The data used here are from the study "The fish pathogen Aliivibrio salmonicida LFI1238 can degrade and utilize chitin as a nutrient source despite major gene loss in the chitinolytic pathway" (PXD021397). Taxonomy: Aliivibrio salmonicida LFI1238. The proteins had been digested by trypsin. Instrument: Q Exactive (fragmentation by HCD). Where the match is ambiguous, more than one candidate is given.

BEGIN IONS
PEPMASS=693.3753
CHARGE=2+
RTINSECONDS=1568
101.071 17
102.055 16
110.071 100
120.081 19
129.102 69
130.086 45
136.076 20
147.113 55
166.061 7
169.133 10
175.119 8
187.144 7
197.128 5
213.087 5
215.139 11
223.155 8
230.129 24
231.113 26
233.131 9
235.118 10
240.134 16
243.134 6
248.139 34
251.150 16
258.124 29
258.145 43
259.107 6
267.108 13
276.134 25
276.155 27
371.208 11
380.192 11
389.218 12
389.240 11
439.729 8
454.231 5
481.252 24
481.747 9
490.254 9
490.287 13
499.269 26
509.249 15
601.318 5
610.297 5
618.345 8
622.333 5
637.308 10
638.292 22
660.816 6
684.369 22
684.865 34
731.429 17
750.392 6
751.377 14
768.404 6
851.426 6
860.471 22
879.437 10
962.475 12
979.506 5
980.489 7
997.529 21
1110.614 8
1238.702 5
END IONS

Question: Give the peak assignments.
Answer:
y1+ +K 147.113
y2+ +E 276.155
y3+ +L 389.240
y4+ +T 490.287
y5+ +Q 618.345
y6+ +I 731.429
y7+ +E 860.471
b2+ +QF 276.134
b3+ +L 389.218
b6+ +HEI 768.404
y1-H2O+ 129.102
y1-NH3+ 130.086
y2-H2O+ 258.145
y5-NH3+ 601.318
b2-H2O+ 258.124
b2-NH3+ 259.107
b3-H2O+ 371.208
b4-NH3+ 509.249
b5-H2O+ 637.308
b5-NH3+ 638.292
b6-H2O+ 750.392
b6-NH3+ 751.377
b7-NH3+ 879.437
b7-H2O++ 439.729
b8-H2O+ 979.506
b8-NH3+ 980.489
b8-H2O++ 490.254
a1+ 101.071
a2+ 248.139
parent-H2O++ 684.369
parent-NH3++ 684.865
internal TL-CO 187.144
internal TL-H2O 197.128
internal TL 215.139
internal LH-CO 223.155
internal EI 243.134
internal LH 251.150
internal HE 267.108
internal LHE 380.192
imm. E 102.055
imm. H 110.071
imm. F 120.081

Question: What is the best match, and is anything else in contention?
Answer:
#1 QFLHEIQTLEK (confidence 0.99)

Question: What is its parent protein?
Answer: YibL family ribosome-associated protein (VSAL_II0013, B6EQ06), residues 35 to 45.